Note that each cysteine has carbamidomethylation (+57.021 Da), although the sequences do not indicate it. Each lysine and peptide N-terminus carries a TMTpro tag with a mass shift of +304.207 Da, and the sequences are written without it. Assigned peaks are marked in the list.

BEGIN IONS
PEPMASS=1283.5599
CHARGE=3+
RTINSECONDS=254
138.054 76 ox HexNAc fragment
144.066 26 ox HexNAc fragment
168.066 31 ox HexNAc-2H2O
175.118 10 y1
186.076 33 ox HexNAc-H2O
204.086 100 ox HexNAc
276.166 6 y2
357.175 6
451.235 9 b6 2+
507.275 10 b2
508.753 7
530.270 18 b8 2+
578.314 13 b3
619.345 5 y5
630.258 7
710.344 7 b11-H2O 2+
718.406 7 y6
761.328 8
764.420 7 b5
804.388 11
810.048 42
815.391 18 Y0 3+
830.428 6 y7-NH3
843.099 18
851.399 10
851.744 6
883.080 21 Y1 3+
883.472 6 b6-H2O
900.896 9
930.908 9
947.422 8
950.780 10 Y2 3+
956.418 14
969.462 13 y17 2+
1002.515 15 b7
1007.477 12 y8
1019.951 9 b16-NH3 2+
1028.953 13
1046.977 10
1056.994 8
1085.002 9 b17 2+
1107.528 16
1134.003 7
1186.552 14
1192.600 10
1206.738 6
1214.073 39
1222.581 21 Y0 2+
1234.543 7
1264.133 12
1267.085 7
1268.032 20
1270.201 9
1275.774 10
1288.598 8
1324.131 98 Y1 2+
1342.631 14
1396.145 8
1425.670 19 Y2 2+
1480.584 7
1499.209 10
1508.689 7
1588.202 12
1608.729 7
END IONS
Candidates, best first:
* SDAVSHTGNYTCEVTELTR with an N-glycan of about 1403 Da, composition not settled, taking the precursor as the M+1 isotope peak, probability 90%
Precursor neutral mass: 3847.658 Da

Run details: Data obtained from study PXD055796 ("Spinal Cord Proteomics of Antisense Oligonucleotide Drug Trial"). Sample organism: Homo sapiens. Sample conditions: run type: fraction series; material: spinal cord tissue; extract: high-pH reversed-phase peptide fraction; fraction: 43. The peptides come from proteins digested with trypsin. The mass spectrometer used was Orbitrap Astral, with HCD as the fragmentation method.